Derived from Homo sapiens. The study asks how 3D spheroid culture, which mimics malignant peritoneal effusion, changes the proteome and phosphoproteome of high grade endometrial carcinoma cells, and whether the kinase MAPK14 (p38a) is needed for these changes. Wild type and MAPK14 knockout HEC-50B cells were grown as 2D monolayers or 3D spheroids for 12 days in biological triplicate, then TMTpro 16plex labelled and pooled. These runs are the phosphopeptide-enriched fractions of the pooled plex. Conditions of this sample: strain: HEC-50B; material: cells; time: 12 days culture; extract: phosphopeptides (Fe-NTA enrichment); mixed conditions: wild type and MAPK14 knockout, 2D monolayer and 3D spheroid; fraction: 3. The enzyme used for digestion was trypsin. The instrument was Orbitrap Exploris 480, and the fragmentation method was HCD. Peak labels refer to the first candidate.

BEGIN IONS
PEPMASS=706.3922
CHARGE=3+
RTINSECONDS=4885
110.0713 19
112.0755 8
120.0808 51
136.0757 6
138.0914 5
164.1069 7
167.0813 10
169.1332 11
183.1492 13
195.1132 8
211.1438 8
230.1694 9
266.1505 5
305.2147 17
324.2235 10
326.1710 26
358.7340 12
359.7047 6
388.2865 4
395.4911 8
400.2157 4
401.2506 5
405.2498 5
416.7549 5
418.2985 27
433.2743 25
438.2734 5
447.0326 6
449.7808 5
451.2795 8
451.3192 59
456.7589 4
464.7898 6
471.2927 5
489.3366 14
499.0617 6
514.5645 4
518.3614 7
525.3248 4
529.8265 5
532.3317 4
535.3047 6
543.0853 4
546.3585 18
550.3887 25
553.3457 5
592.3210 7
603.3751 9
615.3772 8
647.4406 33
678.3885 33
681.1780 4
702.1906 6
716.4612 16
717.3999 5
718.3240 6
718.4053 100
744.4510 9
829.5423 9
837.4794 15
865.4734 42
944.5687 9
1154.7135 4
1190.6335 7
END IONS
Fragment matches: [(120.0808, "imm F"), (183.1492, "internal PL-CO"), (211.1438, "internal PL"), (305.2147, "intact tag"), (324.2235, "y3^2+"), (326.1710, "internal PLD"), (358.7340, "y4-H3PO4^2+"), (418.2985, "b1"), (451.3192, "y1"), (489.3366, "b2"), (550.3887, "y2"), (603.3751, "b3"), (647.4406, "y3"), (716.4612, "y4-H3PO4"), (718.4053, "b4"), (829.5423, "y5-H3PO4"), (837.4794, "a5"), (865.4734, "b5"), (944.5687, "y6-H3PO4"), (1154.7135, "y8-H3PO4"), (1190.6335, "b8")]
Sequence: [TMTpro]-LANDFPLDLS[Phospho]PVK[TMTpro] (confident)
Modifications: a TMTpro tag on the N-terminus, phosphorylation on S10 and a TMTpro tag on K13 | Chemical formula: C82[13C]14H156N17[15N]4O29P | Backbone bonds with an ion: 9 of 12 | Protein: Zinc finger protein 462 (ZNF462, Q96JM2) | Protein positions: 679-691 | Protein's organism: Homo sapiens | Order not fixed by the main ion series: P6-D8, L9-S10